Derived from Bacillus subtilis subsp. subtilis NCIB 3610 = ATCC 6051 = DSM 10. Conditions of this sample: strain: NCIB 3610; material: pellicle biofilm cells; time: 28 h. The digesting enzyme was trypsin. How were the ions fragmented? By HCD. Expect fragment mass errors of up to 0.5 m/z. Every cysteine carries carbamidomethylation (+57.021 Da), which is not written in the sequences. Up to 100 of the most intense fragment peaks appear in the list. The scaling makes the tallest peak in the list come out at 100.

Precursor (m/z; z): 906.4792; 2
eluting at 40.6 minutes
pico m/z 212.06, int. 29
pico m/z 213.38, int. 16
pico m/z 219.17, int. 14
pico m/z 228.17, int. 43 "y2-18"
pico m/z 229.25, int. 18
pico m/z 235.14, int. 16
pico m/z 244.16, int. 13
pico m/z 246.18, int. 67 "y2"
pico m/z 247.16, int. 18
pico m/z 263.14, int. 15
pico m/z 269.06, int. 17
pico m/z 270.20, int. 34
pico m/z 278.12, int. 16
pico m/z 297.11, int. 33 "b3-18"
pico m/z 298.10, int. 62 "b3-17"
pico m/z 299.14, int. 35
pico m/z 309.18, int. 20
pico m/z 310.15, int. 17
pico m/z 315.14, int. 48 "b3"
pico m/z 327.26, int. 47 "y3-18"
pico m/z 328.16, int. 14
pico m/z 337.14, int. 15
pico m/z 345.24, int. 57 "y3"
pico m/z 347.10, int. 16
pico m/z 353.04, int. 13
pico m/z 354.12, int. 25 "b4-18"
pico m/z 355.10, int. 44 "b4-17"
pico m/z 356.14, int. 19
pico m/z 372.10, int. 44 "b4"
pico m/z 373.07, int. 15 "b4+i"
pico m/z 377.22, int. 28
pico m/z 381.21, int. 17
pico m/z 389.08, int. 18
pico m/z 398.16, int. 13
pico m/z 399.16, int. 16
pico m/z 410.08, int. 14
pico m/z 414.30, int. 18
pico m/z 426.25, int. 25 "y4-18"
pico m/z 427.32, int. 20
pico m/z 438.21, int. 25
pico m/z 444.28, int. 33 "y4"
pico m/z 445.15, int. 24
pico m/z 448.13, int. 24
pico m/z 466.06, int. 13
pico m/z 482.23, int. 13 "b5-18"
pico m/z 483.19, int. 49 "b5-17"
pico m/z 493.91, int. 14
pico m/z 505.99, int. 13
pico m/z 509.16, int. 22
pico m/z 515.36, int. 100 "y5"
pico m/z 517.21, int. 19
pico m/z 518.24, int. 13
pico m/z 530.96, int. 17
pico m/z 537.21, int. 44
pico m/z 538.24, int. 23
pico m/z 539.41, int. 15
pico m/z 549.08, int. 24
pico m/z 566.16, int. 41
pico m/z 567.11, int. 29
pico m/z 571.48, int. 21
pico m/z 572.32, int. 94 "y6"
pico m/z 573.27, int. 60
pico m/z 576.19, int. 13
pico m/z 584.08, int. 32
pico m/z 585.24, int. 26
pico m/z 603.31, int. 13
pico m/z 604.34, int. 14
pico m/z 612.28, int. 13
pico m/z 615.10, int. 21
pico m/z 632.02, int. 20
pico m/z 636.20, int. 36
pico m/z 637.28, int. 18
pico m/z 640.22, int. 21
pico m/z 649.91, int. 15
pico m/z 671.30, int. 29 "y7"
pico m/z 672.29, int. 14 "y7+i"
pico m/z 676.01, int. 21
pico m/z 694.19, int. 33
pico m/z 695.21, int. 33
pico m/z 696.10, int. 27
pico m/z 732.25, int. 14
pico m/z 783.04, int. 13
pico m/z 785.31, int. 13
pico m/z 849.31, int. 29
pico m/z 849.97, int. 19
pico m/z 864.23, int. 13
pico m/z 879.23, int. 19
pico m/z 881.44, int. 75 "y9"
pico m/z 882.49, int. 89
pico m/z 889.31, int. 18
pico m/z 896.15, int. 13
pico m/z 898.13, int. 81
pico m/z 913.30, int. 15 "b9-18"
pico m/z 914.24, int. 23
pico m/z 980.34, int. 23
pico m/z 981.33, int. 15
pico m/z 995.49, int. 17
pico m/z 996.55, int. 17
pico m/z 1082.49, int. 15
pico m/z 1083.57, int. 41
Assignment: QGEGQTESNPLVGAVVVK
ID confidence: 99%
Modified residues: none; Formula: C77H130N22O28; Mass error: +0.7 ppm; Share of listed intensity explained: 34%; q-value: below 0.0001; Taxon: Bacillus subtilis